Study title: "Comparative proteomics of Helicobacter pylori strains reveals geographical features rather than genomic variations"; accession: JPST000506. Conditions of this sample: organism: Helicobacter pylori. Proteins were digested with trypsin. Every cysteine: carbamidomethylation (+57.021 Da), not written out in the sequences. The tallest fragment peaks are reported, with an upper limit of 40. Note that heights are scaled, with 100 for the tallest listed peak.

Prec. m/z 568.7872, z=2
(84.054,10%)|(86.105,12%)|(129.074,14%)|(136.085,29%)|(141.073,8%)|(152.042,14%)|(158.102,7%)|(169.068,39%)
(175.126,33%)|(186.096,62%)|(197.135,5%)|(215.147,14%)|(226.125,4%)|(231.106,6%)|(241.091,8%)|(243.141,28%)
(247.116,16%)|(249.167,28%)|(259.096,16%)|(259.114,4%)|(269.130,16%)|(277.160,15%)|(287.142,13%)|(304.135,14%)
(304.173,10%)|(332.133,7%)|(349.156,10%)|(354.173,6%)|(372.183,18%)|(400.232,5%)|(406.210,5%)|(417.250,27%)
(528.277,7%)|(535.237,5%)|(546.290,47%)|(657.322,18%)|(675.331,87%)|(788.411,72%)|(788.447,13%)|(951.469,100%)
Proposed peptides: {"GQYLEEIER": "secure"}
Formula: C49H77N13O18 | Monoisotopic mass: 1135.5510 Da | Share of listed intensity explained: 44% | Bonds covered: 5 of 8 | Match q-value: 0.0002 | Precursor neutral mass: 1135.560 Da | Residues the ladder does not order: G1-Q2, I7-R9
Fragment assignments:
m/z 349.156: b3
m/z 417.250: y3
m/z 528.277: y4-18
m/z 535.237: int(YLEE)
m/z 546.290: y4
m/z 657.322: y5-18
m/z 675.331: y5
m/z 788.411: y6
m/z 951.469: y7